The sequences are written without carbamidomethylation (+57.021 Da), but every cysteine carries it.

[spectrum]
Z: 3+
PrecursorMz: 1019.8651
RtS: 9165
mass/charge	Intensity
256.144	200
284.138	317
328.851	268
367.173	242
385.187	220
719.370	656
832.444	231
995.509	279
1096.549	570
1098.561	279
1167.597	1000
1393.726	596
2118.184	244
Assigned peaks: 719.37 y7, 832.44 y8, 995.51 y9, 1096.55 y10, 1167.60 y11, 1393.73 b15, 367.17 b8-NH3(2+), 256.14 int(PW-CO), 284.14 int(PW), 385.19 int(PWT)
Potential peptides:
#1 QEVGGHAAVLGFVGAPWTIATYIVEGGTTR [60%]

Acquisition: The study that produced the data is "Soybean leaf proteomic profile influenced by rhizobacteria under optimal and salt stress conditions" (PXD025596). Organism: Glycine max. Digestion protease: trypsin. Mass spectrometer: Q Exactive HF.